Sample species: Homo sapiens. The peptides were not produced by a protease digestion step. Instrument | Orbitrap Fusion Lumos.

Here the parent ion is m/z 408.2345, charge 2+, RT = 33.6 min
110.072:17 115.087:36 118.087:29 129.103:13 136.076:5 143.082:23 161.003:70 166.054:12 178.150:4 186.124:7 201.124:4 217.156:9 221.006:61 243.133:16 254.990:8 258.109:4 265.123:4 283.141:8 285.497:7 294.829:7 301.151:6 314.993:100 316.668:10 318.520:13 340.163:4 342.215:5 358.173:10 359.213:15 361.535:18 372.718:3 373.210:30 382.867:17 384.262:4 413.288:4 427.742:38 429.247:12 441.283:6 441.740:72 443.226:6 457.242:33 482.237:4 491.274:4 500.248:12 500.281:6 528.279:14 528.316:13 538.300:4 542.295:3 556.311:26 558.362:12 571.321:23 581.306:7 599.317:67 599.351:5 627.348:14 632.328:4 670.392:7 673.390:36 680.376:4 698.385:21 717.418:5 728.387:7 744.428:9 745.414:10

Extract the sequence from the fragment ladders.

With a charge of 2+, the precursor at m/z 408.2345 amounts to 814.454 Da as a neutral molecule.

Take water plus a proton (19.018) as the start and read the y series from the C-terminus:
y1 118.087: +99.069 = V
y2 217.156: +99.069 = V
y 558.362: +341.206 = an open gap
y 673.390: +115.028 = D
y 744.428: +71.038 = A
What remains between the final y ion and the whole peptide (MH+)? 71.03 = A

b ladder, read from the N-terminal end, beginning with a proton (1.007):
b2 143.082: +142.075 = a mass that would fit A + A
b3 258.109: +115.027 = D
b5 443.226: +185.117 = maybe G + K; order not shown
b6 500.248: +57.022 = G
b7 599.317: +99.069 = V
b8 698.385: +99.068 = V
Difference between MH+ less water and the last b ion: 99.07 = V

What the steps support is AAD[gap 185.117]GVVV; they leave the rest open.

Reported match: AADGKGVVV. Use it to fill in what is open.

185.117 Da is GK, whose residues add up to 185.116.
Its calculated mass is 814.455 Da, and the precursor gives 814.454.

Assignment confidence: confident
Identified fragments:
118.087 y1
217.156 y2
558.362 y6
673.390 y7
744.428 y8
372.718 y8++
143.082 b2
258.109 b3
443.226 b5
500.248 b6
599.317 b7
698.385 b8
482.237 b6-H2O
581.306 b7-H2O
680.376 b8-H2O
115.087 a2
571.321 a7
670.392 a8
301.151 int. DGK
342.215 int. GKGV
358.173 int. DGKG
384.262 int. KGVV